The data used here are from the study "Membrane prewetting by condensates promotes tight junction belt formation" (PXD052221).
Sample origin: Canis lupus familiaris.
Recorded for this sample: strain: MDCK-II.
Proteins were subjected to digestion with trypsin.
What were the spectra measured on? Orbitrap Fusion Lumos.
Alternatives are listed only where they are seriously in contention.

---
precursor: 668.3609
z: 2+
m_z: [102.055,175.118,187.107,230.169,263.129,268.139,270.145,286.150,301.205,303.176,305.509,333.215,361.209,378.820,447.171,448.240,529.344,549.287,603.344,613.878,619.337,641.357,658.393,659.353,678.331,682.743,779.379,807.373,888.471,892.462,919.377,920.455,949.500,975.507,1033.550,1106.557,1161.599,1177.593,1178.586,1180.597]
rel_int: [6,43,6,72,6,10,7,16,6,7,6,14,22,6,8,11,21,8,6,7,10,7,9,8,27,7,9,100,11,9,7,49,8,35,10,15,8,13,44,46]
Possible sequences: {"(tmt)-MSTEEIIQR": "99%"}
PTMs: a TMT 6/10/11-plex tag on the N-terminus
Chemical formula: C53[13C]4H99N14[15N]O19S
Error: +0.4 ppm
Matched intensity: 68%
Bonds covered: 8 of 8
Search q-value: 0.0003
Precursor neutral mass: 1334.707 Da
Order taken from the database: none
Peak annotations: {"102.055": "Imm-E", "175.118": "y1", "230.169": "intact tag", "286.150": "y2-NH3", "303.176": "y2", "333.215": "a1", "361.209": "b1", "447.171": "internal-STEE", "448.240": "b2", "529.344": "y4", "549.287": "b3", "641.357": "y5-NH3", "659.353": "parent-H2O++", "678.331": "b4", "779.379": "a5", "807.373": "b5", "888.471": "y7", "892.462": "a6", "920.455": "b6", "975.507": "y8", "1161.599": "b8"}